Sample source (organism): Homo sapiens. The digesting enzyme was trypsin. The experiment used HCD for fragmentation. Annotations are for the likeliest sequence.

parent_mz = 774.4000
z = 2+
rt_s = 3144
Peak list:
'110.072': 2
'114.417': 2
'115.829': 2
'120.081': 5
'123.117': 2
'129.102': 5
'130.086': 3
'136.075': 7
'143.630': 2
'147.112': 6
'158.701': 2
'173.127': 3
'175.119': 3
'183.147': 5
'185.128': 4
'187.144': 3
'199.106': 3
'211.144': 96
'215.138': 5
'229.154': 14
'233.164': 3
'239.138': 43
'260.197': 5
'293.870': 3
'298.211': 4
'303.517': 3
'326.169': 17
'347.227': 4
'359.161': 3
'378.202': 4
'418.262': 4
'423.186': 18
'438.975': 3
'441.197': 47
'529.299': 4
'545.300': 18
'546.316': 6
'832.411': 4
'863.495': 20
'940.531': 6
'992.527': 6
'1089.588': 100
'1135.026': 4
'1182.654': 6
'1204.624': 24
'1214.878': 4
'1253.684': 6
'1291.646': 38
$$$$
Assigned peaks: 147.11 y1; 260.20 y2; 347.23 y3; 418.26 y4; 546.32 y5; 863.50 y8; 992.53 y9; 1089.59 y10; 545.30 y10²⁺; 1204.62 y11; 1291.65 y12; 129.10 y1-H2O; 130.09 y1-NH3; 529.30 y5-NH3; 239.14 b2-H2O; 326.17 b3-H2O; 441.20 b4-H2O; 229.15 a2; 120.08 imm(F)
Match: [Acetyl]-TISDPEGFLQASLK (99%)
Chemical formula: C69H110N16O24 | Calculated monoisotopic mass: 1546.7879 Da | Backbone bonds with an ion: 10 of 13 | Organism: Homo sapiens | Observed mass: 1546.785 Da | Order not fixed by the main ion series: T1-I2, G7-L9